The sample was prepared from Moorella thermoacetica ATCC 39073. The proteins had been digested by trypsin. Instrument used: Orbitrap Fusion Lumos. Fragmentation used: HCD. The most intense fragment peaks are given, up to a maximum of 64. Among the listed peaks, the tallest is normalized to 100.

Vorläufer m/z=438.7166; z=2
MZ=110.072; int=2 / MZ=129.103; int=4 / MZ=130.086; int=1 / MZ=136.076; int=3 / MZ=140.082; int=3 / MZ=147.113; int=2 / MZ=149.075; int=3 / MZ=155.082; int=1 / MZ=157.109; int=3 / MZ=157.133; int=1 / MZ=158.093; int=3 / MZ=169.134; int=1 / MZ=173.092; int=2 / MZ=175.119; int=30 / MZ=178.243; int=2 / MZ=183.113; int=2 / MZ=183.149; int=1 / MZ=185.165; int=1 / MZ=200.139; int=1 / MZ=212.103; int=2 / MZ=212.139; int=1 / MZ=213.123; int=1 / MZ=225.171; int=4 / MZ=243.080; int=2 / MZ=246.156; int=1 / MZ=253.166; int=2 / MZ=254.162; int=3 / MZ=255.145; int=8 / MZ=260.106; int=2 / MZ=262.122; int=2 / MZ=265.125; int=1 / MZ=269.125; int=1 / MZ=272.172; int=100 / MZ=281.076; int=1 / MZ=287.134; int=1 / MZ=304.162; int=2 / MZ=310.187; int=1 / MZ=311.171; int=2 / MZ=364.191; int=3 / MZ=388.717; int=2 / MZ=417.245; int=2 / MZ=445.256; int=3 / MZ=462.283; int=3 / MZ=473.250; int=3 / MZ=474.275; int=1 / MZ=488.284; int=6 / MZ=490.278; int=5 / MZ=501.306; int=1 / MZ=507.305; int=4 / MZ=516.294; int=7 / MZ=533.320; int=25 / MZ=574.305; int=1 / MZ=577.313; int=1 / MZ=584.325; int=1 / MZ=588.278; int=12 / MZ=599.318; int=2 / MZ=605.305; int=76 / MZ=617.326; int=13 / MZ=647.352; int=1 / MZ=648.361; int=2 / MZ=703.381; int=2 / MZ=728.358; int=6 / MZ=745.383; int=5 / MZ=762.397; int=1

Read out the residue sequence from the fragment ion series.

With a charge of 2+, the precursor at m/z 438.7166 amounts to 875.419 Da as a neutral molecule.

Here is the y series, read from the C-terminus and starting from water plus a proton (19.018):
y1 175.119: +156.101 = R
y2 304.162: +129.043 = E
y3 417.245: +113.083 = L/I
y4 488.284: +71.039 = A
y5 617.326: +129.042 = E
y6 745.383: +128.057 = Q
From the last y ion up to MH+: 131.04 = M

With a calculated mass of 875.417 Da, MQEAIER is the matched peptide. The ladders do not distinguish L from I.

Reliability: very high
Annotation: y1-H2O at 157.109 | y1-NH3 at 158.093 | y1 at 175.119 | b2-NH3 at 243.080 | b2 at 260.106 | y2-NH3 at 287.134 | y2 at 304.162 | y6-H2O 2+ at 364.191 | y3 at 417.245 | y4 at 488.284 | y5-H2O at 599.318 | y5 at 617.326 | y6-NH3 at 728.358 | y6 at 745.383